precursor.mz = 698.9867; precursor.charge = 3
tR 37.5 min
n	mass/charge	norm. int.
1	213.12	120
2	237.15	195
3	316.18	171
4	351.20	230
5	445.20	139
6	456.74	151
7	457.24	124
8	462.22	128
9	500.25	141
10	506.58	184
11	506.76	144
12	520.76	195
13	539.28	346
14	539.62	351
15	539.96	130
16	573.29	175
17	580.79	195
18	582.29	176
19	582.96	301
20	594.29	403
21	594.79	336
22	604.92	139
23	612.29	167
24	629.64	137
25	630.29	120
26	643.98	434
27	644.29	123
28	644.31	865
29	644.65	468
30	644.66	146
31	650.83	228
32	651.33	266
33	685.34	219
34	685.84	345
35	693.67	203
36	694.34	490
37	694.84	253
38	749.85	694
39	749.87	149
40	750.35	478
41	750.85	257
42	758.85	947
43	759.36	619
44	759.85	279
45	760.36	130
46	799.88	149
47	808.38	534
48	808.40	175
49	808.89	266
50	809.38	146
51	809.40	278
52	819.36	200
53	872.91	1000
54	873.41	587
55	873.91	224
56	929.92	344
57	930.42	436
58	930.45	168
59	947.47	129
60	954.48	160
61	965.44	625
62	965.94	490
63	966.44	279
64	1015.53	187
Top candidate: HHQHLEEEFISEVENAF [99%]
PTMs: none
Monoisotopic mass: 2093.9443 Da
Precursor mass error: -2.9 ppm
Share of listed intensity explained: 37%
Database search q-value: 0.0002
From protein: Interphotoreceptor matrix proteoglycan 2 (IMPG2, Q9BZV3)
Position in protein: 265-281
Species: Homo sapiens
Measured neutral mass: 2093.938 Da
Residues whose order the peaks leave open: H1-E8
Identified fragments: y2 at 237.15, y3 at 351.20, y4-H2O at 462.22, b8 2+ at 520.76, b13 3+ at 539.62, b9 2+ at 594.29, b16 3+ at 644.31, b10 2+ at 650.83, b11-H2O 2+ at 685.34, b11 2+ at 694.34, b12-H2O 2+ at 749.87, b12 2+ at 758.85, b13 2+ at 808.38, b14 2+ at 872.91, b15 2+ at 930.42, b16 2+ at 965.44

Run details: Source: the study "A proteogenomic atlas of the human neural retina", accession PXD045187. The sample was obtained from Homo sapiens. Proteogenomic atlas of the healthy human neural retina, combining long-read RNA sequencing, whole-genome sequencing and shotgun proteomics to find novel transcript and protein isoforms. Neural retina from three donors without visual impairment was digested with several proteases to maximise coverage and searched against a custom database of predicted novel open reading frames. Experimental condition: material: neural retina; clinical group: healthy (no visual impairment). Protein digestion was performed with chymotrypsin. Measured on timsTOF Pro 2. MS2 resolution: low (0.5 m/z tolerance).